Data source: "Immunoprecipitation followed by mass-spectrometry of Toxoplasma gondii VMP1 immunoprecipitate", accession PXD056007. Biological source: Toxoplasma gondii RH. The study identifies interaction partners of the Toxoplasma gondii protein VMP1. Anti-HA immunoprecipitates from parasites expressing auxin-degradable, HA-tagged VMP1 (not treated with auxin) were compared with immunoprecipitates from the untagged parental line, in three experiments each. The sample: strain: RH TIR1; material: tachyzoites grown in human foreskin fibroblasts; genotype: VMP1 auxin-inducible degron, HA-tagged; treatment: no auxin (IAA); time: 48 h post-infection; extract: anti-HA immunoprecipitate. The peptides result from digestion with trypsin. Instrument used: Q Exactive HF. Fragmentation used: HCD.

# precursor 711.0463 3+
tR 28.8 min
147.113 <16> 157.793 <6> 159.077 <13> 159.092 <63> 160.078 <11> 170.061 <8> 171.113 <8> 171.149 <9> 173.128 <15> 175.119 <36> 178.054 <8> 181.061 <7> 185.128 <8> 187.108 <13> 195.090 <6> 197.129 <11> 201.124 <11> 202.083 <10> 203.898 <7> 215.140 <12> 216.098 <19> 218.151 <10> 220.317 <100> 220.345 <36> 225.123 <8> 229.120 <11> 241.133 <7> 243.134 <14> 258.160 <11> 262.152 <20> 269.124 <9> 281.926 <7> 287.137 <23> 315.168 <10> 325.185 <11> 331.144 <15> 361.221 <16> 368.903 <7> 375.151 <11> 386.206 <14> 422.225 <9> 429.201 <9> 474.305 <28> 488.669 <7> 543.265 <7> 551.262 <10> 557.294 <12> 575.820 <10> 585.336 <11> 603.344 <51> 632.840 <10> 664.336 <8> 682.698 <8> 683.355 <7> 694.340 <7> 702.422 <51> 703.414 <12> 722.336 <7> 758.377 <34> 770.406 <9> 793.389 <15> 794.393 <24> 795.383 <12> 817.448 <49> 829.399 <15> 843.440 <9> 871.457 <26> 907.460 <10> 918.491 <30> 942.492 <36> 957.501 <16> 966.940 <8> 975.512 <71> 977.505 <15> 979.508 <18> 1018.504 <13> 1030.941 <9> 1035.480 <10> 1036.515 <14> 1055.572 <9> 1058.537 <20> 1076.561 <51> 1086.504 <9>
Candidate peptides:
* ATNVKDEIALTGTDVELVSR [0.99]
Mass error: +0.1 ppm
Matched intensity: 52%
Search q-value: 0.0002
Source protein: 60S ribosomal protein L9, putative (BN1205_032480, B9PT01)
Residues: 136-155
Precursor neutral mass: 2130.117 Da
Residues whose order the peaks leave open: A1-N3, K5-D6
Annotated peaks:
- 159.077: int(TG)
- 175.119: y1
- 185.128: int(IA)
- 187.108: int(VS)
- 197.129: int(LT-H2O)
- 201.124: int(VE-CO)
- 215.140: int(LT)
- 216.098: int(TN)
- 225.123: int(EI-H2O)
- 229.120: int(VE)
- 243.134: int(EI)
- 262.152: y2
- 269.124: b3-H2O
- 287.137: b3
- 315.168: b6++
- 361.221: y3
- 375.151: int(TGTD)
- 386.206: b4
- 429.201: int(DEIA)
- 474.305: y4
- 585.336: y5-H2O
- 603.344: y5
- 702.422: y6
- 758.377: b7
- 817.448: y7
- 871.457: b8
- 918.491: y8
- 942.492: b9
- 957.501: y9-H2O
- 975.512: y9
- 1055.572: b10
- 1058.537: y10-H2O
- 1076.561: y10